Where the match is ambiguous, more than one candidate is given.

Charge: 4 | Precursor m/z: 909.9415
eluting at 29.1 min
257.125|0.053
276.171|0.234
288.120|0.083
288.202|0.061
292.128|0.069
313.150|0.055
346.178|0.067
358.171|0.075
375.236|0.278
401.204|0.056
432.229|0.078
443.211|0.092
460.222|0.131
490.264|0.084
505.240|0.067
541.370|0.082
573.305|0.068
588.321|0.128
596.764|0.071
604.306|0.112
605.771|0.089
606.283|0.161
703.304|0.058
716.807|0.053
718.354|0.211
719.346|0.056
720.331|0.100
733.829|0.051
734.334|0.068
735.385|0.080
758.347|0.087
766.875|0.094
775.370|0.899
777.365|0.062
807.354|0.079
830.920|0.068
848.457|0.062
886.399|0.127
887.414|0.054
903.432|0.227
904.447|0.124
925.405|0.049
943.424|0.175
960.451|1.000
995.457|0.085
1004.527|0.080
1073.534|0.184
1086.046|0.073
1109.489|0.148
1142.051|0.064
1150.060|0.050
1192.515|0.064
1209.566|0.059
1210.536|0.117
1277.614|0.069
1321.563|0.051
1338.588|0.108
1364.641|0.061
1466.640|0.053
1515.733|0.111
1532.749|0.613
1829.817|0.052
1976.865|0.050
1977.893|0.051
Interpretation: KNDFTNSTSNTQQYSIFKPASGFLGQGNNDSIR
Est. probability: 0.99
PTMs: none
Calculated mass: 3635.7241 Da
Intensity explained: 87%
Backbone bonds with an ion: 25 of 32
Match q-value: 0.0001
Taxon: Saccharomyces cerevisiae
Measured neutral mass: 3635.737 Da
Matched peaks:
257.13: internal QQ
276.17: internal FK
288.20: y_2
292.13: internal QY
313.15: internal PASG
358.17: b_3
375.24: y_3
443.21: y_8-H2O^2+
460.22: internal PASGF
490.26: y_4
505.24: b_4
573.31: internal PASGFL
596.76: b_11-H2O^2+
604.31: y_5
605.77: b_11^2+
606.28: b_5
703.30: b_6-NH3
718.35: y_6
720.33: b_6
733.83: b_13^2+
734.33: b_13^2+ isotope
758.35: y_7-NH3
766.88: y_15^2+
775.37: y_7
807.35: b_7
830.92: y_16^2+
886.40: y_8-NH3
903.43: y_8
904.45: y_17^2+
943.42: y_9-NH3
960.45: y_9
995.46: b_9
1004.53: y_19^2+
1073.53: y_10
1086.05: y_20^2+
1109.49: b_10
1150.06: y_21^2+
1192.52: b_11-H2O
1210.54: b_11
1277.61: y_12
1321.56: b_12-NH3
1338.59: b_12
1364.64: y_13
1466.64: b_13
1515.73: y_15-NH3
1532.75: y_15
1829.82: b_16
1976.87: b_17

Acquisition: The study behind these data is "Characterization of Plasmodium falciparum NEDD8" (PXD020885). The sample comes from Saccharomyces cerevisiae. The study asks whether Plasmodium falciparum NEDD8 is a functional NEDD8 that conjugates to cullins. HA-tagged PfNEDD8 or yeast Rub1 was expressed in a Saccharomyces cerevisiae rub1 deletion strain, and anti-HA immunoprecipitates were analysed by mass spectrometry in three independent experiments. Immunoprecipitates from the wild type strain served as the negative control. The enzyme used for digestion was trypsin. Spectra were acquired by HCD fragmentation; the instrument was Q Exactive HF.